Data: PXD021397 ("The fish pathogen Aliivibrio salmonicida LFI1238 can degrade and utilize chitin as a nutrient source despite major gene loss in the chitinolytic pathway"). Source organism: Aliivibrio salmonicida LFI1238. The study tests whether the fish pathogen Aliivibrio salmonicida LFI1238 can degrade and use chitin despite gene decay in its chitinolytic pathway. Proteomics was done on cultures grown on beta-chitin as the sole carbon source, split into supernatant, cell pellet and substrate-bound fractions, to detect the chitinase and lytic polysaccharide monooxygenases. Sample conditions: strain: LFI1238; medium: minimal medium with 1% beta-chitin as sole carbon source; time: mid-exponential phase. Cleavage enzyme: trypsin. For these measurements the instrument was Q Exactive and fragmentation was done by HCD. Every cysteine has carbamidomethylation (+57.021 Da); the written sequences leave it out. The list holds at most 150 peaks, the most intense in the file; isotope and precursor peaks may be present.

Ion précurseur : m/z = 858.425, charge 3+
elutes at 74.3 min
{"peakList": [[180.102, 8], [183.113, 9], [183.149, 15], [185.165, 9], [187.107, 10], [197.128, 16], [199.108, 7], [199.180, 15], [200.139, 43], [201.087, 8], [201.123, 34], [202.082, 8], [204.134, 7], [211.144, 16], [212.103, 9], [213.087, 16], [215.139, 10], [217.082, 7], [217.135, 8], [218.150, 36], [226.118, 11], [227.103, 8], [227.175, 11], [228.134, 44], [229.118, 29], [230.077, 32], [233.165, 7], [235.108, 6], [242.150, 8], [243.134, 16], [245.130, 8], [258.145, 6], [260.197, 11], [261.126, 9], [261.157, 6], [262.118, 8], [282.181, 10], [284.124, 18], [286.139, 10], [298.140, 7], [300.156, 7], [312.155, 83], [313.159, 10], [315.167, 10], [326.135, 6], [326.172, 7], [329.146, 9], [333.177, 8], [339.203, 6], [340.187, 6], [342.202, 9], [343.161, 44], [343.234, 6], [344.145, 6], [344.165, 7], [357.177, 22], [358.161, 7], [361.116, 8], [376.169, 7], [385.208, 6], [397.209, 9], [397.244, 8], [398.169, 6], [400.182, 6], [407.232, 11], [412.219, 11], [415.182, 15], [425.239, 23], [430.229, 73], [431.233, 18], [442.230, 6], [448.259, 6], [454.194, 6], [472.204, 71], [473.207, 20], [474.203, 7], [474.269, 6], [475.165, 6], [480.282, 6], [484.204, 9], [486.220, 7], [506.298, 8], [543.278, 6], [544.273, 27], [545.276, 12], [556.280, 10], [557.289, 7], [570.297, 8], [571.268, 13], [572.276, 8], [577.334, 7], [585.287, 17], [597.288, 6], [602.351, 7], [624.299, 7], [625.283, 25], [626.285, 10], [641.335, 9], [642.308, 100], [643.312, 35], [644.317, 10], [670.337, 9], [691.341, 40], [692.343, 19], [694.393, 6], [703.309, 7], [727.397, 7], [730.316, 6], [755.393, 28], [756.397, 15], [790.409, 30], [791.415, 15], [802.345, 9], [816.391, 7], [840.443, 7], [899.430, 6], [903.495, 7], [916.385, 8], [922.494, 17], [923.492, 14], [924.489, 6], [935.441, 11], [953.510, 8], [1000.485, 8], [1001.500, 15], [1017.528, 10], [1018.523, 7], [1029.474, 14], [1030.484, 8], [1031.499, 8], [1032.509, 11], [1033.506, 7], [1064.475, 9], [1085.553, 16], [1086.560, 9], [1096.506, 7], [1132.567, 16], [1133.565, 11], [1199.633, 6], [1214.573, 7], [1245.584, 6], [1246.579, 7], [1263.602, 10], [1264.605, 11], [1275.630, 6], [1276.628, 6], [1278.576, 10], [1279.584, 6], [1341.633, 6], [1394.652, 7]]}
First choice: NDIEVVGINDLIDVEYMAYM[+15.9949]LK, 99%
Theoretical neutral mass: 2572.2441 Da
Matched intensity: 18%
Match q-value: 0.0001
Source protein: Glyceraldehyde-3-phosphate dehydrogenase (gap, B6ENP0)
Protein positions: 25-46
Organism: Aliivibrio salmonicida
Residues the ladder does not order: N1-D2, G7-I8, N9-I12, D13-V14, Y16-M17, L21-K22
Labelled peaks: 202.082 [a2], 230.077 [b2], 260.197 [y2], 315.167 [a3], 326.135 [b3-NH3], 343.161 [b3], 343.234 [y3-CH4SO], 344.165 [b3 isotope], 407.232 [y3], 454.194 [b4-H2O], 472.204 [b4], 473.207 [b4 isotope], 506.298 [y4-CH4SO], 543.278 [a5], 570.297 [y4], 571.268 [b5], 572.276 [b5 isotope], 577.334 [y5-CH4SO], 624.299 [y5-NH3], 641.335 [y5], 670.337 [b6], 840.443 [b8], 935.441 [y7], 1000.485 [y8-CH4SO], 1064.475 [y8], 1214.573 [y10-CH4SO], 1278.576 [y10], 1279.584 [y10 isotope]